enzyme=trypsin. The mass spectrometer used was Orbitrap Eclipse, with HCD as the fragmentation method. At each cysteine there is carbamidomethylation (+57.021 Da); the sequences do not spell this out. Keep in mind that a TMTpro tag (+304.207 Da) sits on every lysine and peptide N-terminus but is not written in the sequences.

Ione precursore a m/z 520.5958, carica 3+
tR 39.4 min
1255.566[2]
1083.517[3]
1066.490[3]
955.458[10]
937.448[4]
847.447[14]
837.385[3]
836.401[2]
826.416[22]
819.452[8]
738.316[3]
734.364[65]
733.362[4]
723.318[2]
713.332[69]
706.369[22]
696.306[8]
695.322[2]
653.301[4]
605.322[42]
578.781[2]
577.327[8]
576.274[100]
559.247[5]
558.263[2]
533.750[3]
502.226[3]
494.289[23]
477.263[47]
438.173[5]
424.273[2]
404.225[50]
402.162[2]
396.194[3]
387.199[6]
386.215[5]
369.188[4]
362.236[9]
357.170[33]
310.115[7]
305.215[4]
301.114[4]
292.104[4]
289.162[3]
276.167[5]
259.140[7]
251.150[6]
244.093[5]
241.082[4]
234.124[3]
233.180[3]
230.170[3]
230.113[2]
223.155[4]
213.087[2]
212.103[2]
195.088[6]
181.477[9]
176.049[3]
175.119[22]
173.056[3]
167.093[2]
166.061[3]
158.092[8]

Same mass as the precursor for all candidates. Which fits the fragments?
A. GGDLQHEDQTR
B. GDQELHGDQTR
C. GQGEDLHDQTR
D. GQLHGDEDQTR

B

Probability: 99%
Assignments: y(1)-NH3+ at 158.092 | internal HG-CO at 167.093 | internal GD at 173.056 | y(1)+ at 175.119 | internal HG at 195.088 | internal QT-H2O at 212.103 | internal LH-CO at 223.155 | internal QT at 230.113 | internal DQ at 244.093 | internal LH at 251.150 | y(2)-NH3+ at 259.140 | y(2)+ at 276.167 | internal GDQ at 301.114 | cleaved tag at 305.215 | internal HGD at 310.115 | y(6)++ at 357.170 | b(1)+ at 362.236 | y(3)-H2O+ at 386.215 | y(3)-NH3+ at 387.199 | internal GDQT at 402.162 | y(3)+ at 404.225 | internal HGDQ at 438.173 | b(2)+ at 477.263 | y(4)-NH3+ at 502.226 | y(9)-NH3++ at 533.750 | y(5)-H2O+ at 558.263 | y(5)-NH3+ at 559.247 | y(5)+ at 576.274 | a(3)+ at 577.327 | b(8)++ at 578.781 | b(3)+ at 605.322 | y(6)-H2O+ at 695.322 | y(6)-NH3+ at 696.306 | a(4)+ at 706.369 | y(6)+ at 713.332 | b(4)+ at 734.364 | a(5)+ at 819.452 | y(7)+ at 826.416 | b(5)+ at 847.447 | y(8)-H2O+ at 937.448 | y(8)+ at 955.458 | y(9)-NH3+ at 1066.490 | y(9)+ at 1083.517